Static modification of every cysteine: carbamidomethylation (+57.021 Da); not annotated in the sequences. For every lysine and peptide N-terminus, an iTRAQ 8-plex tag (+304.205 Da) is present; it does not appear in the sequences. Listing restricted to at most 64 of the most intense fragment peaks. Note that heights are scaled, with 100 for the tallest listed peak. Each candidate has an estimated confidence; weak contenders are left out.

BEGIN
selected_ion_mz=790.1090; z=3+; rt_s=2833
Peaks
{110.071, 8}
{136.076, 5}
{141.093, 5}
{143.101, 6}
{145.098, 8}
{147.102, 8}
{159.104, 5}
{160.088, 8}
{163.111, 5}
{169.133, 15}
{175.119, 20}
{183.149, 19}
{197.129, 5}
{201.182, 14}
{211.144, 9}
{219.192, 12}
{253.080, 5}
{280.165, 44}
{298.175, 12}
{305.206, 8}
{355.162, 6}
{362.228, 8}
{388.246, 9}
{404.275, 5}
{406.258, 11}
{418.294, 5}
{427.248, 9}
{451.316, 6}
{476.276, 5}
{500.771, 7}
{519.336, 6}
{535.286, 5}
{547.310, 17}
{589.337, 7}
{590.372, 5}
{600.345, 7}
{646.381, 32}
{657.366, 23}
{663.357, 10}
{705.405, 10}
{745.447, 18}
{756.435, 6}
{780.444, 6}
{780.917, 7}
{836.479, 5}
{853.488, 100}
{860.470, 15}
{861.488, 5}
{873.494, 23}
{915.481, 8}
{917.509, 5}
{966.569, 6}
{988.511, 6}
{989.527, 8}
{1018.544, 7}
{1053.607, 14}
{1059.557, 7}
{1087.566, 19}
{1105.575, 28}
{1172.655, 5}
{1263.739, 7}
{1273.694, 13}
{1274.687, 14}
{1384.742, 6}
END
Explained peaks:
int(PV-CO): 169.133
y1: 175.119
int(PI-CO): 183.149
int(PV): 197.129
int(PI): 211.144
int(SPI-H2O): 280.165
int(SPI): 298.175
y9++: 427.248
b2: 476.276
b3: 547.310
y6: 600.345
b4: 646.381
y7: 657.366
b5: 745.447
y8: 756.435
y9: 853.488
b6: 860.470
y10: 966.569
b8: 1018.544
y11: 1053.607
b9-H2O: 1087.566
b9: 1105.575
y13: 1263.739
b12-H2O: 1384.742
Sequences that fit: {"GNAVVDTGSPISIPVGPGTLGR": "99%"}
Modified residues: only the fixed ones
Calculated mass: 2367.3065 Da
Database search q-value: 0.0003

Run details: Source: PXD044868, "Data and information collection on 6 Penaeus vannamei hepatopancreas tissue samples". The biological source of the sample is Penaeus vannamei. Proteolysis was carried out with trypsin. Tandem mass spectra were obtained on Q Exactive HF.